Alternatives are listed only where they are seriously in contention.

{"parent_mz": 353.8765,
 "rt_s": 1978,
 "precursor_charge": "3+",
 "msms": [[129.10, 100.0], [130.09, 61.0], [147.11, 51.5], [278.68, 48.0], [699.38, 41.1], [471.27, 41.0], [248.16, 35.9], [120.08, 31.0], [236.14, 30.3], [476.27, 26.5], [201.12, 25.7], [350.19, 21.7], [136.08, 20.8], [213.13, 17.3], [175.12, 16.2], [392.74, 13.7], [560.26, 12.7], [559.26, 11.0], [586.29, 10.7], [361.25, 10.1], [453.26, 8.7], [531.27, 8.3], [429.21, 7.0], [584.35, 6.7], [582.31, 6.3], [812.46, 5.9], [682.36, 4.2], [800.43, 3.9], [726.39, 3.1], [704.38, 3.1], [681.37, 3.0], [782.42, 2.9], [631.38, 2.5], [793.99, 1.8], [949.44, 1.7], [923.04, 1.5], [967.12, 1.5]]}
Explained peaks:
y1 +K	147.11
y3 +TI	361.25
y4 +D	476.27
b2 +IS	201.12
b5 +RLN	584.35
b6 +D	699.38
b6++	350.19
b7 +T	800.43
y1-H2O	129.10
y1-NH3	130.09
b6-H2O	681.37
b6-NH3	682.36
b7-H2O	782.42
int SRLN	471.27
Putative peptide: ISRLNDTIK
Conf.: 99%
Mods: none
Calculated monoisotopic mass: 1058.6084 Da
Precursor mass error: -0.7 ppm
Matched intensity: 57%
Bond coverage: 5 of 8
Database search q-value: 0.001

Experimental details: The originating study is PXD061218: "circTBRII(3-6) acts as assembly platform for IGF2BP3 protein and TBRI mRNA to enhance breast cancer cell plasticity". The sample analysed here came from Homo sapiens. Recorded for this sample: strain: MDA-MB-231; material: cell lysate; extract: RNA pull-down with biotinylated antisense probe, on-bead tryptic digest. Digested with trypsin. Instrument = Orbitrap Exploris 480; fragmentation = HCD.